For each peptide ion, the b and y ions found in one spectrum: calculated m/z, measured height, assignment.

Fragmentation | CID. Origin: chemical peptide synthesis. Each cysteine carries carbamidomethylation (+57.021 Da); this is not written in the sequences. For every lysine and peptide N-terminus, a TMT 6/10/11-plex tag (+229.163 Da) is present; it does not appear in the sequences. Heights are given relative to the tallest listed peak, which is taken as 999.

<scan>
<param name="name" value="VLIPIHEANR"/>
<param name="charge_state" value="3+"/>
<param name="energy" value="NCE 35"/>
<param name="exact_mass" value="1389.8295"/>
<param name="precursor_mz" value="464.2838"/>
<mz>175.119 289.162 313.654 329.239 360.199 418.722 442.323 451.805 489.242 516.326 551.845 555.407 608.866 626.300 652.460 739.385 765.544 836.437</mz>
<rel>30 30 999 20 240 410 200 290 629 240 50 849 70 589 20 60 509 70</rel>
<ann>"y1" "y2" "y5^2" "b1" "y3" "y7^2" "b2" "b6^2" "y4" "b7^2" "b8^2" "b3" "b9^2" "y5" "b4" "y6" "b5" "y7"</ann>
</scan>

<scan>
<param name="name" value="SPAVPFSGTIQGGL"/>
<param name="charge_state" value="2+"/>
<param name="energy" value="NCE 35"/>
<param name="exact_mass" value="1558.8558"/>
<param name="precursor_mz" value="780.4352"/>
<mz>246.145 317.202 374.203 485.292 487.287 584.361 645.357 732.389 828.482 915.514 972.535 976.510 1073.583 1075.578 1186.667 1243.668 1314.725</mz>
<rel>30 30 40 80 30 999 30 80 90 40 10 689 40 40 120 50 10</rel>
<ann>"y3" "b1" "y4" "b3" "y5" "b4" "y7" "y8" "b6" "b7" "b8" "y10" "b9" "y11" "b10" "y13" "b11"</ann>
</scan>

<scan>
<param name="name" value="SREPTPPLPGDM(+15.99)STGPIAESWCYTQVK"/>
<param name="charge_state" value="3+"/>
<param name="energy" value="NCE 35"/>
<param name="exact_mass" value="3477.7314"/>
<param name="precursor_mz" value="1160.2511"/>
<mz>376.276 475.344 554.322 602.346 603.403 688.872 704.450 762.390 800.446 856.430 867.514 884.940 990.009 1025.527 1027.544 1052.008 1090.049 1107.636 1109.521 1133.565 1186.559 1213.624 1261.710 1300.656 1306.620 1340.153 1376.737 1429.698 1438.675 1439.204 1500.735 1502.705 1503.725 1552.239 1710.872 1711.852 1767.894 1768.874</mz>
<rel>166 111 222 111 111 999 166 55 278 111 222 111 166 166 278 55 500 721 55 611 444 166 55 389 111 500 166 222 55 222 278 222 166 278 111 111 111 111</rel>
<ann>"y1" "y2" "b8^2" "b3" "y3" "b11^2" "y4" "b12^2" "b5" "b14^2" "y5" "b15^2" "b17^2" "b18^2" "y6" "y16^2" "b19^2" "b8" "y17^2" "b20^2" "y19^2" "y7" "b10" "y8" "b22^2" "y22^2" "b11" "y9" "b24^2" "y24^2" "y10" "b25^2" "y25^2" "b26^2" "y12" "b14" "y13" "b15"</ann>
</scan>

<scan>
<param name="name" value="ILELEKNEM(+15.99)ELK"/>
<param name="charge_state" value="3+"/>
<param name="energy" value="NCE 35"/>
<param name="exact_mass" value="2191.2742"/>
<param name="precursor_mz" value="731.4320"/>
<mz>489.360 585.381 592.886 683.394 714.429 804.458 827.508 852.468 925.521</mz>
<rel>500 500 500 500 999 500 500 500 999</rel>
<ann>"y2" "b3" "b6^2" "y7^2" "b8^2" "y9^2" "b5" "b10^2" "y11^2"</ann>
</scan>

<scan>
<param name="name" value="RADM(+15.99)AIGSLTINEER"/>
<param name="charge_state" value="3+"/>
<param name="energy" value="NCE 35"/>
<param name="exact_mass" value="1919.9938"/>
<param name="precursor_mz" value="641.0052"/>
<mz>286.671 304.162 360.189 395.708 452.250 481.251 524.276 547.247 566.304 572.335 580.818 631.342 660.331 687.884 744.906 761.379 809.427 873.948 874.463 961.495 1018.516 1349.673</mz>
<rel>999 428 71 143 285 143 143 214 143 143 143 143 214 143 143 571 785 143 285 143 428 143</rel>
<ann>"b3^2" "y2" "b4^2" "b5^2" "b6^2" "y8^2" "b8^2" "y4" "y10^2" "b3" "b9^2" "b10^2" "y5" "b11^2" "b12^2" "y6" "b13^2" "b14^2" "y7" "y8" "y9" "y12"</ann>
</scan>

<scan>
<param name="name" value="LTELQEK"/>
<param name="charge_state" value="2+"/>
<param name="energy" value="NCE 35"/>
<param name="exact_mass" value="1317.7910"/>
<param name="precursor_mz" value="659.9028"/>
<mz>343.254 373.734 376.276 444.302 488.779 505.318 573.345 633.377 686.429 746.461 814.487 875.504 943.530 976.551</mz>
<rel>490 20 759 190 40 450 969 500 390 849 370 330 579 999</rel>
<ann>"b1" "y4^2" "y1" "b2" "y6^2" "y2" "b3" "y3" "b4" "y4" "b5" "y5" "b6" "y6"</ann>
</scan>

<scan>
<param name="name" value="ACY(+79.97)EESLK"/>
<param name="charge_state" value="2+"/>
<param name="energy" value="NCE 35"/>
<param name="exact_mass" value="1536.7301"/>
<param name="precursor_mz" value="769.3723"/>
<mz>301.207 376.276 461.238 489.360 576.392 619.272 704.268 705.434 833.310 834.477 962.353 1049.385 1077.507 1162.469 1237.537</mz>
<rel>230 999 160 410 769 50 180 629 400 300 619 160 220 330 300</rel>
<ann>"b1" "y1" "b2" "y2" "y3" "y7^2" "b3" "y4" "b4" "y5" "b5" "b6" "y6" "b7" "y7"</ann>
</scan>

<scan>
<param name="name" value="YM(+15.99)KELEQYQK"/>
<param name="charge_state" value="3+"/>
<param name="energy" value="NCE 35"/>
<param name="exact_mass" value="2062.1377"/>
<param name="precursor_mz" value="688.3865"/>
<mz>504.334 513.788 634.852 667.398 780.413 795.456 924.499</mz>
<rel>10 10 20 999 10 20 10</rel>
<ann>"y2" "b4^2" "b6^2" "y3" "b8^2" "y4" "y5"</ann>
</scan>

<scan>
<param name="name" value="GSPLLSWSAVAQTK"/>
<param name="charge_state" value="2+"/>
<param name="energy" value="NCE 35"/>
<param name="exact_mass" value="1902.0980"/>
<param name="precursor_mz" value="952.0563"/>
<mz>287.192 374.224 376.276 471.276 477.323 584.361 605.382 676.419 697.445 765.448 775.488 784.477 808.964 846.525 933.557 970.556 1057.588 1119.636 1128.625 1206.668 1227.693 1298.731 1319.752 1426.789 1432.836 1527.837 1529.889 1616.921</mz>
<rel>50 340 330 50 400 659 360 879 689 40 390 490 20 380 719 150 300 519 360 999 579 290 300 210 40 90 440 50</rel>
<ann>"b1" "b2" "y1" "b3" "y2" "b4" "y3" "y4" "b5" "y12^2" "y5" "b6" "y13^2" "y6" "y7" "b7" "b8" "y8" "b9" "y9" "b10" "b11" "y10" "b12" "y11" "b13" "y12" "y13"</ann>
</scan>

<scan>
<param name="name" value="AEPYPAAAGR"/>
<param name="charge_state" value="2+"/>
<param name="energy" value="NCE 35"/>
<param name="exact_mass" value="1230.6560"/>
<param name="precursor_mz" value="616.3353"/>
<mz>301.207 303.178 374.215 401.714 430.250 527.303 542.305 690.366 705.368 802.421 858.456 929.493 931.463 1000.530 1057.552</mz>
<rel>170 10 20 10 599 30 100 300 20 999 100 110 170 80 100</rel>
<ann>"b1" "y3" "y4" "y8^2" "b2" "b3" "y6" "b4" "y7" "y8" "b6" "b7" "y9" "b8" "b9"</ann>
</scan>

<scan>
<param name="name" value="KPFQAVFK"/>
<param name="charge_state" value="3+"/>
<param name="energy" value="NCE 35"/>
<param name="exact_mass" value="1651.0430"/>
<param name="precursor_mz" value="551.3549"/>
<mz>262.176 294.218 342.744 376.276 416.278 480.308 515.826 523.344 533.318 565.360 587.428 622.413 638.895 693.450 821.508 831.549 959.608 968.577 1030.645 1065.629 1129.713 1276.782</mz>
<rel>10 290 40 240 270 879 849 999 80 669 450 440 270 480 120 30 30 30 30 300 50 20</rel>
<ann>"y2^2" "b1^2" "b2^2" "y1" "b3^2" "b4^2" "b5^2" "y2" "y7^2" "b6^2" "b1" "y3" "b7^2" "y4" "y5" "b3" "b4" "y6" "b5" "y7" "b6" "b7"</ann>
</scan>

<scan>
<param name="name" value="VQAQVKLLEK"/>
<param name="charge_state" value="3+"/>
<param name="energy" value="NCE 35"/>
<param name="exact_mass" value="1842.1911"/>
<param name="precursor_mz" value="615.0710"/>
<mz>188.642 329.239 376.276 457.297 505.318 528.334 544.876 556.863 594.410 618.402 656.393 658.439 669.947 693.958 731.486 734.469 755.461 757.987 1088.744 1112.719 1187.813 1225.803 1338.887</mz>
<rel>30 250 480 180 330 110 340 659 300 80 250 160 310 350 370 659 130 999 50 10 20 20 10</rel>
<ann>"y1^2" "b1" "y1" "b2" "y2" "b3" "y5^2" "b6^2" "y6^2" "y3" "b4" "y7^2" "b8^2" "y8^2" "y4" "b9^2" "b5" "y9^2" "y5" "b6" "y6" "b7" "b8"</ann>
</scan>